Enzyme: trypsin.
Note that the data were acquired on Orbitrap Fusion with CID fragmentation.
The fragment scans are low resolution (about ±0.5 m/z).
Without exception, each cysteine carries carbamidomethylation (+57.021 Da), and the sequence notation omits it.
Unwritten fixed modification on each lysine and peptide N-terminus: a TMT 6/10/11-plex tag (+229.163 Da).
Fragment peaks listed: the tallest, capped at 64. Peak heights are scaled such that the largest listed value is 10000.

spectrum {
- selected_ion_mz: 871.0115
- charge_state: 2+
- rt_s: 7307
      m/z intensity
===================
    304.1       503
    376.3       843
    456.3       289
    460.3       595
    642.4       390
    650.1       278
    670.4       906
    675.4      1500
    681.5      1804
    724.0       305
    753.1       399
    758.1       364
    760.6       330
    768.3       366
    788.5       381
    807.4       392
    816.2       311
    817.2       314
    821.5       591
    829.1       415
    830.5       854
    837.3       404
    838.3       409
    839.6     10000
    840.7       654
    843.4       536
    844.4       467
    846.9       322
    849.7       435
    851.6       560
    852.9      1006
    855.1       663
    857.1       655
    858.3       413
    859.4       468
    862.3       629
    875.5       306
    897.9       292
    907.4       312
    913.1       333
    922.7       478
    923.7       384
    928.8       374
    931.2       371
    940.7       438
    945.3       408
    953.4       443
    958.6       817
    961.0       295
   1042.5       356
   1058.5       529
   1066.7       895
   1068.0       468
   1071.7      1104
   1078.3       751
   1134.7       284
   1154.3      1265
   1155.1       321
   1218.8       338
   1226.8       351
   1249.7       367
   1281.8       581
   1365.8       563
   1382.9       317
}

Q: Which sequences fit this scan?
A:
* ETPLPVSLPSDK (almost certain, 99%)

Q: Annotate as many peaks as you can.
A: 675.4 (y4), 1071.7 (y8), 670.4 (b4), 1066.7 (b8), 376.3 (y1), 460.3 (b2), 1281.8 (y10), 642.4 (a4), 788.5 (y5), 1382.9 (y11), 875.5 (y6)

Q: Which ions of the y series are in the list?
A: y1, y4, y5, y6, y8, y10 and y11.

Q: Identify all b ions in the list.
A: b2, b4 and b8.

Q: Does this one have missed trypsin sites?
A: No site was missed.

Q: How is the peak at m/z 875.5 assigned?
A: What appears at m/z 875.5 is y6, namely the last 6 residues (SLPSDK), charge 1+.